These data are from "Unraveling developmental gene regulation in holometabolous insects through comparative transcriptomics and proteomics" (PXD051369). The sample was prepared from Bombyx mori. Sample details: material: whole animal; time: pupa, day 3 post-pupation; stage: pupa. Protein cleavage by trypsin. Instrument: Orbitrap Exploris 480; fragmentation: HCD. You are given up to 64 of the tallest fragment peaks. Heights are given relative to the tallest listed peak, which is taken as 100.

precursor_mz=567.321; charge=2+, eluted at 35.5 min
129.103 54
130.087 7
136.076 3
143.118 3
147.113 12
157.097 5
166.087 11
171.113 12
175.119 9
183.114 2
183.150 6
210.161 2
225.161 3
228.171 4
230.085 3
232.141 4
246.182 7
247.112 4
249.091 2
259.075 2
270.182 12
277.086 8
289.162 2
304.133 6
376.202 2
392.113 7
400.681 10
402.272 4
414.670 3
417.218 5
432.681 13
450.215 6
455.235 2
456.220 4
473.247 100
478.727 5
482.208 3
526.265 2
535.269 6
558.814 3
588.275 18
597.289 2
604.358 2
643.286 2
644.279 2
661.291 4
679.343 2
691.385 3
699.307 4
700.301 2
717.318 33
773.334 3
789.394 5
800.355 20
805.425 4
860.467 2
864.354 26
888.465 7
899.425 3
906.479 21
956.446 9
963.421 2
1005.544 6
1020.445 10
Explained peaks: 147.11 y1 +K, 246.18 y2 +V, 402.27 y4 +GV, 691.39 y7 +SMA, 805.43 y8 +N, 906.48 y9 +T, 1005.54 y10 +V, 228.17 b2 +KV, 789.39 b8, 888.47 b9 +V, 129.10 y1-18, 130.09 y1-17, 210.16 b2-18, 860.47 a9, 558.81 p-17^2
Top hit: KVTNSMAGVVK, 99%
Modified residues: none
Theoretical neutral mass: 1132.6274 Da
Cleavages seen: 8 of 10
Species: Bombyx mori
Observed mass: 1132.627 Da
Order not shown by the fragments: S5-A7
Probably mixed in: LGVM[+15.9949]EDPSNR [z=2] - 171.11 b2, 175.12 y1, 270.18 b3, 289.16 y2, 417.22 b4, 473.25 y4, 588.28 y5, 661.29 b6, 717.32 y6, 864.35 y7, 963.42 y8, 1020.45 y9